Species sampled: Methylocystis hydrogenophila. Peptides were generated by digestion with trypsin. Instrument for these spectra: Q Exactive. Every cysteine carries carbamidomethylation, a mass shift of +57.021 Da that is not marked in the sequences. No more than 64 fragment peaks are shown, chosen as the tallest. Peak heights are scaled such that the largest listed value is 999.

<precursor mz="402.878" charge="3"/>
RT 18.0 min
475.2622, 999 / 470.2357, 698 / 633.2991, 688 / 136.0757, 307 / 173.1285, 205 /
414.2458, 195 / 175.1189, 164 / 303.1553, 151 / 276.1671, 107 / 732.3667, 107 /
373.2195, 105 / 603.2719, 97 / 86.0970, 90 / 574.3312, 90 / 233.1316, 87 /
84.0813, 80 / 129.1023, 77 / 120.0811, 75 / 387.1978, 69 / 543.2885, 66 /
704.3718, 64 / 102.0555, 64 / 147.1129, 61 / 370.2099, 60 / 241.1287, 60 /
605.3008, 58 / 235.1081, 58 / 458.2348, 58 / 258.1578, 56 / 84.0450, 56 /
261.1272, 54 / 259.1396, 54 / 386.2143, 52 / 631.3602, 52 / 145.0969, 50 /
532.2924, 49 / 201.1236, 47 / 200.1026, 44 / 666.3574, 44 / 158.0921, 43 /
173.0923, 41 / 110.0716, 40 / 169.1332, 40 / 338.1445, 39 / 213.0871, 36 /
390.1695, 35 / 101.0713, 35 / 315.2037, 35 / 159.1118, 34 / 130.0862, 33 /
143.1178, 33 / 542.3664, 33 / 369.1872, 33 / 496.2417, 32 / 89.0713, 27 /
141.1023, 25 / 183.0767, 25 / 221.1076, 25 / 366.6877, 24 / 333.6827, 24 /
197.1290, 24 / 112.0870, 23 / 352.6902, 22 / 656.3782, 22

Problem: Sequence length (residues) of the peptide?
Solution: It has 10 residues.

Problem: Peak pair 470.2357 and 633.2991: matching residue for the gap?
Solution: Gap of 163.0634 observed, consistent with residue mass 163.0633 for tyrosine (Y).

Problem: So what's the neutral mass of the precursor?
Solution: (m/z − 1.00728) × 3 = 1205.612 Da.

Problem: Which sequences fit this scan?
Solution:
1. TRPDYVAQTR, probability 0.99

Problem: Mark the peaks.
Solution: 84.0450 imm Q-NH3 | 101.0713 imm Q | 112.0870 imm R-NH3 | 136.0757 imm Y | 158.0921 y1-NH3 | 175.1189 y1 | 200.1026 internal AQ | 213.0871 internal PD | 241.1287 b2-NH3 | 258.1578 b2 | 259.1396 y2-NH3 | 276.1671 y2 | 366.6877 b6 2+ | 369.1872 internal RPD | 386.2143 y3-H2O | 387.1978 y3-NH3 | 458.2348 y4-NH3 | 470.2357 b4 | 475.2622 y4 | 574.3312 y5 | 605.3008 a5 | 633.2991 b5 | 704.3718 a6 | 732.3667 b6

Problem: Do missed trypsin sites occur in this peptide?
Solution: No site was missed.

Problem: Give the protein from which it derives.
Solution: Methionine synthase (metH, A0ABX6EIT0, Methylocystis rosea), residues 880 to 889 (shared; other genes: 1).